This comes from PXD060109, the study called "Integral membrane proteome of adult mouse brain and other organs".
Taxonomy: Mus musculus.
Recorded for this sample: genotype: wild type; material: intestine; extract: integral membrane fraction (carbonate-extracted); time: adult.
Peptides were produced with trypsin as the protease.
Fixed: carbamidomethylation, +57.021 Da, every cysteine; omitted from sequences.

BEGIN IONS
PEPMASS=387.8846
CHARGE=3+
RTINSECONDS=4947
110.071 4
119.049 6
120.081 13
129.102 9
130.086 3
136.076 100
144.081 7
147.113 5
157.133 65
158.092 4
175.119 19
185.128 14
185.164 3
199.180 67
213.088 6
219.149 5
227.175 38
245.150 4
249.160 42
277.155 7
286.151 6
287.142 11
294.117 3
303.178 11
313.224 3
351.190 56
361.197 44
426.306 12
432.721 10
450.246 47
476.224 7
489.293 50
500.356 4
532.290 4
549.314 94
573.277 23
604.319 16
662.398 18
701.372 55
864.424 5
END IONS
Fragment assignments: 129.102 [y1-H2O], 130.086 [y1-NH3], 136.076 [immonium Y], 147.113 [y1], 157.133 [a2], 185.128 [b2], 199.180 [int. LL-CO], 213.088 [int. PD], 227.175 [int. LL], 245.150 [y3++], 249.160 [int. LY-CO], 277.155 [int. LY], 351.190 [y5++], 432.721 [y6++], 489.293 [y3], 604.319 [y4], 701.372 [y5]
Proposed peptide: ALLYPDWRK
ID confidence: near certain, 99%
Modified residues: none
Molecular formula: C56H84N14O13
Calculated mass: 1160.6342 Da
Precursor error: -1.9 ppm
Intensity explained: 61%
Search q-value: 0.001
Species: Mus musculus